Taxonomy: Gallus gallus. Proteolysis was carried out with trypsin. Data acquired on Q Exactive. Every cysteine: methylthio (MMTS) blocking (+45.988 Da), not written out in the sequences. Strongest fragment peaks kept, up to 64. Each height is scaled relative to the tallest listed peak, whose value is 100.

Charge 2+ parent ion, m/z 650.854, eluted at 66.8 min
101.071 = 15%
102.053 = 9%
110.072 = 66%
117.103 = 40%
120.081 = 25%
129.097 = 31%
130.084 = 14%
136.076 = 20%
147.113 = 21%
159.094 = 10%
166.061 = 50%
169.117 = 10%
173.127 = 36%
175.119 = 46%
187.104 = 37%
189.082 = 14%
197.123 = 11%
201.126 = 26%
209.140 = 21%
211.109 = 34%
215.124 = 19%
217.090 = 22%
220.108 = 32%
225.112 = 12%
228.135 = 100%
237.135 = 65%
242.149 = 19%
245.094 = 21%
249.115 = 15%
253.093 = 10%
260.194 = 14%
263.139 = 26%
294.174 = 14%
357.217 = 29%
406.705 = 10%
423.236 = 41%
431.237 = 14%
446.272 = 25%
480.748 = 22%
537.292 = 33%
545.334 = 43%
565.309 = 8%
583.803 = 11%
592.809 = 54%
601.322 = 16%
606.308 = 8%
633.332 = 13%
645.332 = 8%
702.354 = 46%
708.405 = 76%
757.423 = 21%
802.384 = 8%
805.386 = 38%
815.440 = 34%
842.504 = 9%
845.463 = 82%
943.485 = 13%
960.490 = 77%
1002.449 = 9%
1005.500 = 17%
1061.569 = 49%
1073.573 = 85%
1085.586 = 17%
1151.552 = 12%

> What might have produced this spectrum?
VQIDHYVSIAR [0.99]

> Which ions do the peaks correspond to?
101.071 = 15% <Q immonium>
102.053 = 9% <unknown>
110.072 = 66% <H immonium>
117.103 = 40% <unknown>
120.081 = 25% <unknown>
129.097 = 31% <unknown>
130.084 = 14% <unknown>
136.076 = 20% <Y immonium>
147.113 = 21% <unknown>
159.094 = 10% <unknown>
166.061 = 50% <unknown>
169.117 = 10% <unknown>
173.127 = 36% <unknown>
175.119 = 46% <y1>
187.104 = 37% <unknown>
189.082 = 14% <unknown>
197.123 = 11% <unknown>
201.126 = 26% <unknown>
209.140 = 21% <unknown>
211.109 = 34% <b2-NH3>
215.124 = 19% <unknown>
217.090 = 22% <unknown>
220.108 = 32% <unknown>
225.112 = 12% <unknown>
228.135 = 100% <b2>
237.135 = 65% <unknown>
242.149 = 19% <int. QI>
245.094 = 21% <unknown>
249.115 = 15% <unknown>
253.093 = 10% <int. DH>
260.194 = 14% <unknown>
263.139 = 26% <int. YV>
294.174 = 14% <unknown>
357.217 = 29% <unknown>
406.705 = 10% <unknown>
423.236 = 41% <y7^2>
431.237 = 14% <unknown>
446.272 = 25% <y4>
480.748 = 22% <y8^2>
537.292 = 33% <y9^2>
545.334 = 43% <unknown>
565.309 = 8% <unknown>
583.803 = 11% <unknown>
592.809 = 54% <y10-NH3^2>
601.322 = 16% <y10^2>
606.308 = 8% <unknown>
633.332 = 13% <unknown>
645.332 = 8% <unknown>
702.354 = 46% <unknown>
708.405 = 76% <y6>
757.423 = 21% <unknown>
802.384 = 8% <unknown>
805.386 = 38% <unknown>
815.440 = 34% <unknown>
842.504 = 9% <unknown>
845.463 = 82% <y7>
943.485 = 13% <unknown>
960.490 = 77% <y8>
1002.449 = 9% <unknown>
1005.500 = 17% <unknown>
1061.569 = 49% <unknown>
1073.573 = 85% <y9>
1085.586 = 17% <unknown>
1151.552 = 12% <unknown>

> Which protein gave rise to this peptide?
Reticulon (RTN3, Q6IFY8), residues 190 to 200.

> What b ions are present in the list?
b2.

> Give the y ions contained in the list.
y1, y4, y6, y7, y8, y9 and y10.